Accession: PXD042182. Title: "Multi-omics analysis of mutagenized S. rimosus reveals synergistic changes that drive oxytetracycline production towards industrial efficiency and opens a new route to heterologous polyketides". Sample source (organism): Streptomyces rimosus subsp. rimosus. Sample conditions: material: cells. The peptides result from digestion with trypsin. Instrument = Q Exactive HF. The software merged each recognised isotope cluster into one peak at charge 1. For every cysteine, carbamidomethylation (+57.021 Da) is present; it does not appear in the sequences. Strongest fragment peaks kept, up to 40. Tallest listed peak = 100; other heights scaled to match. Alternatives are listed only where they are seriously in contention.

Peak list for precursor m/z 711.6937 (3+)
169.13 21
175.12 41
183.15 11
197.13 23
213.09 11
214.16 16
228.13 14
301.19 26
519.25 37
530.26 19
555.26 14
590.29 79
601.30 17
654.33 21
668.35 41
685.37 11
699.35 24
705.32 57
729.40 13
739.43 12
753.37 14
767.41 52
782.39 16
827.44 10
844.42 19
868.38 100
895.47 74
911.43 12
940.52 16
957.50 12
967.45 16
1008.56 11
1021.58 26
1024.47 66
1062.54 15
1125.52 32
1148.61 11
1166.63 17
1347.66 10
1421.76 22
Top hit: LPPCTVVQLTGVYDAGTADR
How sure: secure, 99%
Theoretical neutral mass: 2132.0572 Da
Error: +1.0 ppm
Intensity explained: 66%
Cleavages seen: 11 of 19
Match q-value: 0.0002
Source protein: Deoxyribonucleoside regulator (deoR, A0ABY3ZAF0)
Position in protein: 141-160
Fragment assignments:
y8 868.38
y6 590.29
b8 895.47
y10 1024.47
y7 705.32
b7 767.41
b6 668.35
y1 175.12
y5 519.25
y11 1125.52
int(PPCTVV) 654.33
b11 1166.63
y9 967.45
int(PPCTV) 555.26
int(VQ) 228.13
b9 1008.56
b11-H2O 1148.61
a2 183.15